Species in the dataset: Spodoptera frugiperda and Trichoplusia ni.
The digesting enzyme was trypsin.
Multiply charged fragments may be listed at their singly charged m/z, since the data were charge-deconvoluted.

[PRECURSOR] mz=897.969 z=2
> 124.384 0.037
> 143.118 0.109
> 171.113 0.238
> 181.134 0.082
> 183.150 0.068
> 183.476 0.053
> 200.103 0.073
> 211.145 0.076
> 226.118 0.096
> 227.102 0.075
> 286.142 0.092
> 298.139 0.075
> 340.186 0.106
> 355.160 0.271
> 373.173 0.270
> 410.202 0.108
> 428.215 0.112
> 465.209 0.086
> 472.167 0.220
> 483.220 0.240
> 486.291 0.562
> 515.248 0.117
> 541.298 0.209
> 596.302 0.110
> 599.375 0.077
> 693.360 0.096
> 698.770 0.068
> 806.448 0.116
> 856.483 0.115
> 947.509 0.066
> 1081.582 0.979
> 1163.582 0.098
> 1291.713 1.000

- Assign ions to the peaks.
  486.291  y4
599.375  y5
856.483  y8
1081.582  y10
541.298  y10++
1291.713  y12
171.113  b2
286.142  b3
373.173  b4
355.160  b4-H2O
143.118  a2
183.150  int. PL-CO
200.103  int. QA
211.145  int. PL
226.118  int. PQ
227.102  int. PE
340.186  int. IPE
483.220  int. PQAAD
596.302  int. PQAADI

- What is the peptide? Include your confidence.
  AVDSMPLPQAADIPEIK, confident